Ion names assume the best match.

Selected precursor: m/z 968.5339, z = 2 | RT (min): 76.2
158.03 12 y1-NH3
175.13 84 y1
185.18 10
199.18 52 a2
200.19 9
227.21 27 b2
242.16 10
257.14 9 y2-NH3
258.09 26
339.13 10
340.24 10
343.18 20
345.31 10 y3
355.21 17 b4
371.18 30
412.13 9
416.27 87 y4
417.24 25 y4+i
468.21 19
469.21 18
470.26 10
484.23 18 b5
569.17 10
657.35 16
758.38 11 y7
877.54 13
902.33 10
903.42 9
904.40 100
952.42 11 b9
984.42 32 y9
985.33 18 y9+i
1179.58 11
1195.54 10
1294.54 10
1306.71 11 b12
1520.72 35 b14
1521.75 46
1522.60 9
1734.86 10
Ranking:
1. IIAGEIQARPEQVDAAVR, high
Chemical formula: C83H142N26O27
Calculated monoisotopic mass: 1935.0538 Da
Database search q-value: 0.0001
Source protein: Protein YhgF (yhgF, P46837)
Species: Escherichia coli

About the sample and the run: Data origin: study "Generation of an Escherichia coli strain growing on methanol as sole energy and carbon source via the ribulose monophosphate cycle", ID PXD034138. organism=Escherichia coli. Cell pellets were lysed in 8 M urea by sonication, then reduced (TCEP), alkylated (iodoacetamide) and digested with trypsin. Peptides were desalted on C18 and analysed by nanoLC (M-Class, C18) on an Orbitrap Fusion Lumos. Protein digestion was performed with trypsin. Analysis was carried out on Orbitrap Fusion Lumos. Expect fragment mass errors of up to 0.5 m/z.